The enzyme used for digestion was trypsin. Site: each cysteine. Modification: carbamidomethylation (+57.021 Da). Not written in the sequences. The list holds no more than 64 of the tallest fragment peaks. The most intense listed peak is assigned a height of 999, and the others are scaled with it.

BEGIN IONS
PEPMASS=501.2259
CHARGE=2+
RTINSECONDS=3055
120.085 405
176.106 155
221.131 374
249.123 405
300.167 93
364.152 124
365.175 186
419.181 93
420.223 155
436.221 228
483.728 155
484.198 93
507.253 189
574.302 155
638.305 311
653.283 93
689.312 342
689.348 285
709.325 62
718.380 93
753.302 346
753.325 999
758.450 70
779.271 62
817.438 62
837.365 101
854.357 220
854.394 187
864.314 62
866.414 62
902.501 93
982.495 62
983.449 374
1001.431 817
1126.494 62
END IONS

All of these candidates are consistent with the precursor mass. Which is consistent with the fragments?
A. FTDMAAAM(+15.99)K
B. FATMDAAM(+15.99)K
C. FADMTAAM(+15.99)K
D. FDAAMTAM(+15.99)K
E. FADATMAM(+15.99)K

Answer: A (FTDMAAAM(+15.99)K).

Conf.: high
Identified fragments:
221.131: a2+
249.123: b2+
364.152: b3+
419.181: y8-NH3++
436.221: y4+
507.253: y5+
574.302: y6-CH4SO+
638.305: y6+
753.325: y7+